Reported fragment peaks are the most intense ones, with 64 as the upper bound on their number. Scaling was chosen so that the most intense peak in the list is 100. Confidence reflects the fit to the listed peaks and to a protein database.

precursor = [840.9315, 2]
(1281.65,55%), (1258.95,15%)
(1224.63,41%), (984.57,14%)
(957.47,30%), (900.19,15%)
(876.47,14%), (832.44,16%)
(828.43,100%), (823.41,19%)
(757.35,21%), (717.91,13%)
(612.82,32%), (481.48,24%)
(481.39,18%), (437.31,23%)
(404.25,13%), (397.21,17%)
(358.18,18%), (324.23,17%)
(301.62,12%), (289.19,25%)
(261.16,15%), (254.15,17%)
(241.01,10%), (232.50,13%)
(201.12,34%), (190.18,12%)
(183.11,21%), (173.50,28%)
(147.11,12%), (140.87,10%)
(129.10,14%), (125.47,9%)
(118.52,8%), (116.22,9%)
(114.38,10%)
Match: VTAQGPGLEPS(fo)GNIANK (long shot, 35%); else something unlisted (likely, 65%)
Ion assignments: 147.11 (y1+), 261.16 (y2+), 828.43 (y8+), 957.47 (y9+), 1224.63 (y12+), 612.82 (y12++), 1281.65 (y13+), 201.12 (b2+), 129.10 (y1-H2O+), 183.11 (b2-H2O+), 254.15 (b3-H2O+), 358.18 (internal-TAQG), 397.21 (internal-PGLE)

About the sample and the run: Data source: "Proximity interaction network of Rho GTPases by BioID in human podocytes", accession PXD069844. The biological source of the sample is Homo sapiens. The protease used was trypsin. Spectra from Orbitrap Fusion.